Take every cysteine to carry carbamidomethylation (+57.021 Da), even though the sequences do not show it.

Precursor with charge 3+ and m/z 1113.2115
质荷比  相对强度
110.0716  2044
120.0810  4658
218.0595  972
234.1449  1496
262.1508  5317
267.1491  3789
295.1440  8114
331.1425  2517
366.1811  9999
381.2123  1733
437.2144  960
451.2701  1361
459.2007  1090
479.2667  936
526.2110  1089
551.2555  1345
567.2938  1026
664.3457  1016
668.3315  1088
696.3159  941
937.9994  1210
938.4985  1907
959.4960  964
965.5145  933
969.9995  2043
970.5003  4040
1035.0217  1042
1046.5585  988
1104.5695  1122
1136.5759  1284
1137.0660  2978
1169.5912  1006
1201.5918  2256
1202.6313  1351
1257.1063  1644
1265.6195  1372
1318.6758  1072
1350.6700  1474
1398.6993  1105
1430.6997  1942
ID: FFAICGLQEGFEPFAINM(ox)QRPVTTWFSK
Assignment confidence: 90%
PTMs: oxidation on M18
Molecular formula: C156H225N37O41S2
Theoretical neutral mass: 3336.6100 Da
Mass error: +0.8 ppm
Intensity explained: 63%
Bond coverage: 11 of 27
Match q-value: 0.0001
Protein: Ryanodine receptor 1 (Ryr1, E9PZQ0)
Measured neutral mass: 3336.613 Da
Stretches of unproven order: C5-G6, L7-E9, G10-E12, P13-R20, P21-T23, S27-K28
Fragment matches:
234.14	y2+
381.21	y3+
567.29	y4+
668.33	y5+
965.51	y8+
970.00	y16++
1136.58	y19++
295.14	b2+
366.18	b3+
479.27	b4+
696.32	b6+
1104.57	y9-NH3+
938.00	y16-CH4SO++
267.15	a2+
451.27	a4+
218.06	int CG
331.14	int ICG
459.20	int CGLQ
120.08	immonium F
938.50	y16-CH4SO++ isotope
970.50	y16++ isotope

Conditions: Source organism: Mus musculus. The sample: genotype: wild type; material: skeletal muscle; extract: integral membrane fraction (carbonate-extracted); time: adult. Digestion: trypsin.